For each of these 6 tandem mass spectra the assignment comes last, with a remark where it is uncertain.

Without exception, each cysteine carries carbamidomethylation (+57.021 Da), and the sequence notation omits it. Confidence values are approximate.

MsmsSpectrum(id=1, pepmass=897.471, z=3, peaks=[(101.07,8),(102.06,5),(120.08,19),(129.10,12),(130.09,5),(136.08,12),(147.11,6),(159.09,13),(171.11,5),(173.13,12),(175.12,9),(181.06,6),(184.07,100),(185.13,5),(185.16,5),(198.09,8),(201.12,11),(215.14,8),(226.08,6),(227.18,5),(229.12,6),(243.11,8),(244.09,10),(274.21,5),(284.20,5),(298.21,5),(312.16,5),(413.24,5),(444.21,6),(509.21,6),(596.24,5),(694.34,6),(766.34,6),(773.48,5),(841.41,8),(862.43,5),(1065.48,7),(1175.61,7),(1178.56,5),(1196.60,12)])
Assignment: ELSEKDGAVGQLVALIADLGLSSCDK as its M+2 isotope [low]
Fragment assignments:
* 147.11 = y1 +K
* 509.21 = y4 +SCD
* 596.24 = y5 +S
* 766.34 = y7 +GL
* 1065.48 = y10 +ADL
* 1178.56 = y11 +I
* 129.10 = y1-H2O
* 130.09 = y1-NH3
* 312.16 = b3-H2O
* 102.06 = a1
* 215.14 = a2
* 101.07 = imm. Q

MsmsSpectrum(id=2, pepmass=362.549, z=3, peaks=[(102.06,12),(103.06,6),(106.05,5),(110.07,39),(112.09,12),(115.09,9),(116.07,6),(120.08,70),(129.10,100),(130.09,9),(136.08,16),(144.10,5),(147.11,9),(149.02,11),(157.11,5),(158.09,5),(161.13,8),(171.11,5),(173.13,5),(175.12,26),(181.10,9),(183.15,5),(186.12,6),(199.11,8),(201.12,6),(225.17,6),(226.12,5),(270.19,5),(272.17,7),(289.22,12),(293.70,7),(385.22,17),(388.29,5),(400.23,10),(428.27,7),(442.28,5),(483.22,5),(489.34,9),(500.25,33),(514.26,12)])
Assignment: RIDDPTVK(me)K [fairly high]
PTMs: methylation on K8
Backbone bonds with an ion: 7 of 8
Fragment assignments:
* 147.11 = y1 +K
* 289.22 = y2 +K(me)
* 388.29 = y3 +V
* 489.34 = y4 +T
* 293.70 = y5++ +P
* 270.19 = b2 +RI
* 385.22 = b3 +D
* 500.25 = b4 +D
* 129.10 = y1-H2O
* 130.09 = y1-NH3
* 483.22 = b4-NH3
* 112.09 = imm. R-NH3

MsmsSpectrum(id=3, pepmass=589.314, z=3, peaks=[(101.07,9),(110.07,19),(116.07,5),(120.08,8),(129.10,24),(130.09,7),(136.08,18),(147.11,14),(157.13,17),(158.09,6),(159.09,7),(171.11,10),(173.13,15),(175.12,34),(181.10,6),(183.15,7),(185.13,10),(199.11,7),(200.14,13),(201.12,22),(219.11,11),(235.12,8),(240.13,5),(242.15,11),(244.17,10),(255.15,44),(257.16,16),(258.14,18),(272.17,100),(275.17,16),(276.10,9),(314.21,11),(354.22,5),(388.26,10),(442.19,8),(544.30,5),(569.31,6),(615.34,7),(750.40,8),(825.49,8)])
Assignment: AIDTVPTQDPIATQAPK [fairly high]
PTMs: none
Backbone bonds with an ion: 6 of 16
Peptide ends: one end was not made by the enzyme
Fragment assignments:
* 147.11 = y1 +K
* 244.17 = y2 +P
* 544.30 = y5 +TQA
* 615.34 = y6 +A
* 825.49 = y8 +PI
* 185.13 = b2 +AI
* 129.10 = y1-H2O
* 130.09 = y1-NH3
* 157.13 = a2
* 101.07 = imm. Q

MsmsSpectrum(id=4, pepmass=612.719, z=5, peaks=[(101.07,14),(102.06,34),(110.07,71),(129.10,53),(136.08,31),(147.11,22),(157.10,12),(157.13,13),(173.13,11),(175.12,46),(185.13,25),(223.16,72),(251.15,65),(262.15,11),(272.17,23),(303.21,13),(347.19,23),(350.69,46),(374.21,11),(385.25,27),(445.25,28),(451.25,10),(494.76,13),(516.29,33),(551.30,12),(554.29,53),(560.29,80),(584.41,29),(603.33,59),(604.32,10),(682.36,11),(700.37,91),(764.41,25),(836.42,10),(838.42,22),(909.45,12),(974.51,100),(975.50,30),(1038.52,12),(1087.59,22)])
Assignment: YPLRPHHSLSGGRPASLSTSQEPSAAAQR as its M+1 isotope [fairly high]
PTMs: none
Backbone bonds with an ion: 10 of 28
Fragment assignments:
* 175.12 = y1 +R
* 374.21 = y3 +AQ
* 445.25 = y4 +A
* 516.29 = y5 +A
* 603.33 = y6 +S
* 700.37 = y7 +P
* 350.69 = y7++
* 764.41 = b6
* 451.25 = b7++ +H
* 494.76 = b8++ +S
* 551.30 = b9++ +L
* 682.36 = y7-H2O
* 101.07 = imm. Q
* 102.06 = imm. E
* 110.07 = imm. H
* 136.08 = imm. Y

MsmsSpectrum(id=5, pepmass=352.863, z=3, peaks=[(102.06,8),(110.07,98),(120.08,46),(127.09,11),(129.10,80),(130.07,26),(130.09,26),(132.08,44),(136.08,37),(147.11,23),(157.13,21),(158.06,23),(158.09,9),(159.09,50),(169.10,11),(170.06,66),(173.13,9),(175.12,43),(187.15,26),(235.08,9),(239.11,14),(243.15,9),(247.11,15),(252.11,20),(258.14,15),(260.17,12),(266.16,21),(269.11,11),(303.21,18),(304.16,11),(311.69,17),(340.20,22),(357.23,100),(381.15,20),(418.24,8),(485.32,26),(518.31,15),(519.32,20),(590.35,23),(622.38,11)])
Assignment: not identified

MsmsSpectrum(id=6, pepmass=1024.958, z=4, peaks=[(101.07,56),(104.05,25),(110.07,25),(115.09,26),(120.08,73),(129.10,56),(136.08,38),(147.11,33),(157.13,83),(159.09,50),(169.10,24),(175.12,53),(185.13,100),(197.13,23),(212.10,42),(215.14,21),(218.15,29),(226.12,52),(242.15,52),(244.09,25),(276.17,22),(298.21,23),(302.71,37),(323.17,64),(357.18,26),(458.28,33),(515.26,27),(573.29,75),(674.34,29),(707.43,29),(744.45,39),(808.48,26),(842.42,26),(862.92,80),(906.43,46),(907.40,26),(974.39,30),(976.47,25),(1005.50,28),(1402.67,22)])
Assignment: GPSHDVHEDPES(ph)PVLAYNSMQPPQPNWVTMTPEEAK as its M+2 isotope [medium] / GPSHDVHEDPESPVLAYNS(ph)MQPPQPNWVTMTPEEAK as its M+2 isotope [very low] / GPSHDVHEDPESPVLAY(ph)NSMQPPQPNWVTMTPEEAK as its M+2 isotope [very low]
Localization is not certain.
Fragment assignments for the first candidate:
* 147.11 = y1 +K
* 218.15 = y2 +A
* 573.29 = y5 +PEE
* 674.34 = y6 +T
* 906.43 = y8 +TM
* 1005.50 = y9 +V
* 1402.67 = y12 +PNW
* 862.92 = y15++ +PPQ
* 974.39 = b9
* 129.10 = y1-H2O
* 323.17 = int. QPP
* 101.07 = imm. Q
* 104.05 = imm. M
* 110.07 = imm. H
* 136.08 = imm. Y
* 159.09 = imm. W

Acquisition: The sample derives from Neurospora crassa. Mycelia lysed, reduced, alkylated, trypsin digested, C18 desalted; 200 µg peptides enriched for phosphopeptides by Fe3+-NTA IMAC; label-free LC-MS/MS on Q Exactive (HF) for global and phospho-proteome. Enzymatic digestion was performed using trypsin.